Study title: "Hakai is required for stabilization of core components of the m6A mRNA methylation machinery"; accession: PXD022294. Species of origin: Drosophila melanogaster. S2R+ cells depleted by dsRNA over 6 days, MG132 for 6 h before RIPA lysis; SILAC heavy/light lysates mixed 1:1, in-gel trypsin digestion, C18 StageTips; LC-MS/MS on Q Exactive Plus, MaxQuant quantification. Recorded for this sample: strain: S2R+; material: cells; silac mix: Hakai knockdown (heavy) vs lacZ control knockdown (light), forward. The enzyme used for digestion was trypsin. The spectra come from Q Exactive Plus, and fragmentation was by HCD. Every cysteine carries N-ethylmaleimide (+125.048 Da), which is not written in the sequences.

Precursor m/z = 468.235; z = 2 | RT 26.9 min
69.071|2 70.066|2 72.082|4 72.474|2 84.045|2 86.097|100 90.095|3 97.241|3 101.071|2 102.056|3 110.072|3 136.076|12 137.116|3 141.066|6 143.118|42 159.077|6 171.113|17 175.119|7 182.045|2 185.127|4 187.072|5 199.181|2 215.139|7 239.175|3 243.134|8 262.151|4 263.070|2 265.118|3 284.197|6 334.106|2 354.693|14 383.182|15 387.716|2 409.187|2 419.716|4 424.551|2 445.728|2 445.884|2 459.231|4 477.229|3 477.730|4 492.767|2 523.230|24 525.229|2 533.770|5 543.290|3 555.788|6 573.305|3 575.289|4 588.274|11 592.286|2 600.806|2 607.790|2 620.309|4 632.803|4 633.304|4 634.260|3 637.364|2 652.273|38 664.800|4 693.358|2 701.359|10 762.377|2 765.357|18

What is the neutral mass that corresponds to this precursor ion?
Taking the proton mass 1.00728 off the m/z and then multiplying by 2 gives 934.455 Da.

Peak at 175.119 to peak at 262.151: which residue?
They sit 87.032 apart, and that matches serine (S) (residue mass 87.032).

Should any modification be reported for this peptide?
Yep: oxidation on M6.

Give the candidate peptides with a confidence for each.
GLIENM[+15.9949]SR
Confidence in the match: 99%

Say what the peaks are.
| m/z | ion |
|---|---|
| 84.05 | immonium E-H2O |
| 86.10 | immonium L/I |
| 102.06 | immonium E |
| 143.12 | a2 |
| 171.11 | b2 |
| 175.12 | y1 |
| 215.14 | int. IE-CO |
| 243.13 | int. IE |
| 262.15 | y2 |
| 284.20 | b3 |
| 383.18 | y6^2 |
| 409.19 | y3 |
| 459.23 | p-H2O^2 |
| 523.23 | y4 |
| 588.27 | y5-CH4SO |
| 634.26 | y5-H2O |
| 652.27 | y5 |
| 701.36 | y6-CH4SO |
| 765.36 | y6 |

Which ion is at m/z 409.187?
That's y3 at m/z 409.187, in other words the last 3 residues (MSR), charge 1+.